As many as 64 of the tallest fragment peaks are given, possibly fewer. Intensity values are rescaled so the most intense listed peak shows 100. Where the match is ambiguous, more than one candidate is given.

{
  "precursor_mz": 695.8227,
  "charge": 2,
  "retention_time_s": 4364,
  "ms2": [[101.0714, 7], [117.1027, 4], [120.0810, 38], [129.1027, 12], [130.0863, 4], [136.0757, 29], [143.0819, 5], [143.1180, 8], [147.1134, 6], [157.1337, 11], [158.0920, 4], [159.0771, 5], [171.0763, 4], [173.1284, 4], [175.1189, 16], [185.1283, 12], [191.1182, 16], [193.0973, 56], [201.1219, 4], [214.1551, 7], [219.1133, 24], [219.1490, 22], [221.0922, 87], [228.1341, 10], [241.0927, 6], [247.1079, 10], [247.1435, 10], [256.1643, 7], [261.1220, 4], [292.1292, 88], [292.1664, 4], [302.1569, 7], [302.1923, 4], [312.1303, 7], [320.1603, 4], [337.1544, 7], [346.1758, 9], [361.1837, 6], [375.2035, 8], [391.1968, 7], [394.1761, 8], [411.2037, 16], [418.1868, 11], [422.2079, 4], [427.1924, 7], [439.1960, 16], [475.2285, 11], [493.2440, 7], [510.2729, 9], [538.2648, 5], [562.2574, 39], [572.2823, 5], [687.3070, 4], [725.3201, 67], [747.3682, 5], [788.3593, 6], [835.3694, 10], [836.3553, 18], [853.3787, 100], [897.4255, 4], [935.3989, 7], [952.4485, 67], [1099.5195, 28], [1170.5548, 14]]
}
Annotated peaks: {"175.1189": "y1", "361.1837": "y2", "475.2285": "y3", "562.2574": "y4", "725.3201": "y5", "853.3787": "y6", "427.1924": "y6++", "952.4485": "y7", "1099.5195": "y8", "1170.5548": "y9", "221.0922": "b2", "292.1292": "b3", "439.1960": "b4", "538.2648": "b5", "158.0920": "y1-NH3", "835.3694": "y6-H2O", "836.3553": "y6-NH3", "418.1868": "y6-H2O++", "193.0973": "a2", "411.2037": "a4", "510.2729": "a5", "687.3070": "precursor-NH3++", "191.1182": "internal AF-CO", "219.1133": "internal AF", "219.1490": "internal FV-CO", "228.1341": "internal VQ", "247.1435": "internal FV", "375.2035": "internal FVQ", "391.1968": "internal VQY", "101.0714": "immonium Q", "120.0810": "immonium F", "136.0757": "immonium Y"}
Possible peptides:
1. GYAFVQYSNE[Carbamidomethyl]R (0.90)
PTMs: carbamidomethylation on E10
Molecular formula: C62H87N17O20
Matched intensity: 81%
Protein match: RNA-binding protein Raly (RALY, Q9UKM9)
Location: 56-66
Neutral mass: 1389.631 Da
Residues the ladder does not order: G1-Y2

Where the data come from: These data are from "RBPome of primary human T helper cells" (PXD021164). Species of origin: Homo sapiens. Protein cleavage by trypsin. Acquired on Q Exactive HF with HCD.